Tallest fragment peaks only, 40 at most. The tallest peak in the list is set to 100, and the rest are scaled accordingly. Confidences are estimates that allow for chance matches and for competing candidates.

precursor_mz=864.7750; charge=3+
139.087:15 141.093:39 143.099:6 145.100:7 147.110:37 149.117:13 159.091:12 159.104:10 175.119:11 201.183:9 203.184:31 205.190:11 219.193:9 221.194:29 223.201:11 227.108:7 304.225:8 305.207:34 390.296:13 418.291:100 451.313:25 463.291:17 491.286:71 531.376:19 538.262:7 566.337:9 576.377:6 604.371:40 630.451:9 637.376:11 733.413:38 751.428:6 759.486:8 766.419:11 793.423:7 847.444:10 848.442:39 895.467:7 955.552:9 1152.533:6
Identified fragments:
* 451.313 = y1
* 566.337 = y2
* 637.376 = y3
* 766.419 = y4
* 895.467 = y5
* 418.291 = b1
* 955.552 = b7
* 390.296 = a1
* 159.091 = imm W
* 305.207 = whole tag
Proposed peptides: {"[+304.2054]-LPGGPTQWGQNEQEEADK[+304.2054]": "strong"}
Molecular formula: C98[13C]14H174N30[15N]2O38 | Theoretical neutral mass: 2591.3077 Da | Mass error: -1.8 ppm | Matched intensity: 30% | Backbone bonds with an ion: 7 of 17 | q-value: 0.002 | Source protein: Uncharacterized protein (C7M84_022289, A0A3R7MS62) | Location: 82-99 | Protein's organism: Penaeus vannamei | Neutral mass: 2591.303 Da

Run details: Organism(s): Penaeus vannamei. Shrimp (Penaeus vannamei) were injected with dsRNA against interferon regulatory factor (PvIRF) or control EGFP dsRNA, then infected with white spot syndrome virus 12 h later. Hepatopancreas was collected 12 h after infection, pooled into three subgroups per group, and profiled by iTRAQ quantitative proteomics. Recorded for this sample: material: hepatopancreas; treatment: white spot syndrome virus infection; time: 12 h post infection. Proteins were cut into peptides with trypsin. The peptides were measured on Q Exactive HF.